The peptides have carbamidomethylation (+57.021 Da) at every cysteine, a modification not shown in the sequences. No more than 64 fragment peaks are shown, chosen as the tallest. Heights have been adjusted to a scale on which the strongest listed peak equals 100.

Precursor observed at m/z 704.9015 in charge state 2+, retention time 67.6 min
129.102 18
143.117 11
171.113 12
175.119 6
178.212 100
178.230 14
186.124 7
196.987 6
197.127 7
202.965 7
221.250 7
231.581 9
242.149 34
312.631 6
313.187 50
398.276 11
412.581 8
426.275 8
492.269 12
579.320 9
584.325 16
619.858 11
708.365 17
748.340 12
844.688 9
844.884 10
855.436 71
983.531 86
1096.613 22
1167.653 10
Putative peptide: GLAAIKFEGAIYR (confidence 99%)
Elemental formula: C66H105N17O17
Theoretical neutral mass: 1407.7874 Da
Share of listed intensity explained: 62%
Bonds covered: 8 of 12
Explained peaks: a2 = 143.117, b2 = 171.113, y1 = 175.119, b3 = 242.149, b4 = 313.187, a5 = 398.276, b5 = 426.275, y8^2+ = 492.269, y5 = 579.320, y10^2+ = 584.325, y6 = 708.365, y7 = 855.436, y8 = 983.531, y9 = 1096.613, y10 = 1167.653

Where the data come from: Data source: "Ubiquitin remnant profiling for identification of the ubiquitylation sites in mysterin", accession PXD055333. Sample organism: Homo sapiens. Sample details: strain: HEK293T; material: cells; genotype: mysterin wild type overexpression; extract: K-ε-GG ubiquitin remnant peptide enrichment. Enzymatic digestion was performed using trypsin. The fragmentation method was HCD, and the measurements were made on Orbitrap Fusion Lumos.